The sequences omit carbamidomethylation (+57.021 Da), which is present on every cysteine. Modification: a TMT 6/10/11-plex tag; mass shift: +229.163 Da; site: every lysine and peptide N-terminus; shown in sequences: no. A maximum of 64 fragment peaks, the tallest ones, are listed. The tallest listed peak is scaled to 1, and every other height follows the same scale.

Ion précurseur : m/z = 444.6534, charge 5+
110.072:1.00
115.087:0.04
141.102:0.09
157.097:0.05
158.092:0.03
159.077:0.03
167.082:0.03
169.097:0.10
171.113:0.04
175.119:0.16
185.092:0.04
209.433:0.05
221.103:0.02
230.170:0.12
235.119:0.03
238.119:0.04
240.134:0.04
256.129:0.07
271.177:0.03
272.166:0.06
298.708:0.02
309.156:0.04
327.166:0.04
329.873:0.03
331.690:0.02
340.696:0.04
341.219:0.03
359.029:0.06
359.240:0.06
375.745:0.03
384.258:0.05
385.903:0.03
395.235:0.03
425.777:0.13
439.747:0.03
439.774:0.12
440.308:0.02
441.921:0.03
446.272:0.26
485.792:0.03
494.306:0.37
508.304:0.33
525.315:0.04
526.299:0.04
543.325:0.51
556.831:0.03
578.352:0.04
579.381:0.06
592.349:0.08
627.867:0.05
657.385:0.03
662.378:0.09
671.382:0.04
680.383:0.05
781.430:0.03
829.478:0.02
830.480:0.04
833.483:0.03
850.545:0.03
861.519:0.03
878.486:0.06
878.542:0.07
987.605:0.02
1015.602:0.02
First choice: PIRPGQHPAASPTHPSAIR - 99%
Monoisotopic mass: 2218.2286 Da; Mass error: +0.9 ppm; Matched intensity: 79%; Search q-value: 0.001; From protein: Kinesin-1 heavy chain (KIF5B, P33176); Protein positions: 923-941; Taxon: Homo sapiens; Order not shown by the fragments: P1-I2, P4-G5, A17-I18
Interpreted peaks: 110.07 [Imm-H] | 141.10 [internal-PA-CO] | 157.10 [internal-SP-CO] | 158.09 [y1-NH3+] | 159.08 [internal-AS] | 167.08 [internal-SP-H2O] | 169.10 [internal-PA] | 175.12 [y1+] | 185.09 [internal-SP] | 230.17 [tag ion] | 235.12 [internal-HP] | 238.12 [internal-ASP-H2O] | 240.13 [internal-PAA] | 256.13 [internal-ASP] | 271.18 [y2-NH3+] | 272.17 [y5++] | 298.71 [b3++] | 327.17 [internal-PAAS] | 331.69 [y6-H2O++] | 340.70 [y6++] | 359.24 [y3+] | 375.75 [b5++] | 395.24 [b9+++] | 439.75 [y8++] | 439.77 [b6++] | 440.31 [b2+] | 446.27 [y4+] | 508.30 [b7++] | 525.32 [y5-H2O+] | 526.30 [y5-NH3+] | 543.33 [y5+] | 556.83 [b8++] | 579.38 [b3-NH3+] | 592.35 [b9++] | 627.87 [b10++] | 662.38 [y6-H2O+] | 671.38 [b11++] | 680.38 [y6+] | 781.43 [y7+] | 850.55 [a6+] | 861.52 [b6-NH3+] | 878.49 [y8+] | 878.54 [b6+] | 987.61 [a7+] | 1015.60 [b7+]

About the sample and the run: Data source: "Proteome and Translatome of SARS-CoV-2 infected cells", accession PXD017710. Organism of origin: Homo sapiens. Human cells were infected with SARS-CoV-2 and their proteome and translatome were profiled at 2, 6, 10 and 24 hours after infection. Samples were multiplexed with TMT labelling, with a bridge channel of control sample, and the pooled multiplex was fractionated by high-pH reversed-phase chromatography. Recorded for this sample: run type: fraction series; material: cells; fraction: 8. Digestion of the proteins employed trypsin. Note that the data were acquired on Q Exactive HF with HCD fragmentation.